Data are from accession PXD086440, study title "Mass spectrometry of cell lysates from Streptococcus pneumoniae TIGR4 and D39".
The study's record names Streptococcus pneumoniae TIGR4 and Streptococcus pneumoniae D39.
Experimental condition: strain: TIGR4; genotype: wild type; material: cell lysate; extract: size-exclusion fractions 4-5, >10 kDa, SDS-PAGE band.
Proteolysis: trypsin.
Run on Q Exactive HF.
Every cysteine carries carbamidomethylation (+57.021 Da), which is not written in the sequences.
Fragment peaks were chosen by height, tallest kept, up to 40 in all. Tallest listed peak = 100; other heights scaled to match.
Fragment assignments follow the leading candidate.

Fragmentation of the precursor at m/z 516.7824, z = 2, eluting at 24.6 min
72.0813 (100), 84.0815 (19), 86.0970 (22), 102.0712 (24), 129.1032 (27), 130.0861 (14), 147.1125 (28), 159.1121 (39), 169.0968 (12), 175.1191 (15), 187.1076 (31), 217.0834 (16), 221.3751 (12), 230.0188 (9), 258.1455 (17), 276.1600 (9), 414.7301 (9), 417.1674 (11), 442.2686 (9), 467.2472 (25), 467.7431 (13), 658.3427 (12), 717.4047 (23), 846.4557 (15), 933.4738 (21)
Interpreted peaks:
y1 +K: 147.1125
y7: 846.4557
y8 2+ +S: 467.2472
b2 +VS: 187.1076
y1-H2O: 129.1032
y1-NH3: 130.0861
y2-H2O: 258.1455
y7-H2O 2+: 414.7301
b2-H2O: 169.0968
a2: 159.1121
int SE: 217.0834
int AEKL: 442.2686
imm V: 72.0813
imm K-NH3: 84.0815
imm L/I: 86.0970
ID: VSEAEKLEK (secure)
PTMs: none; Calculated monoisotopic mass: 1031.5499 Da; Bond coverage: 3 of 8; Source protein: Trans-2-decenoyl-[acyl-carrier-protein] isomerase (fabM, Q8DR19); Position in protein: 183-191; Taxon: Streptococcus pneumoniae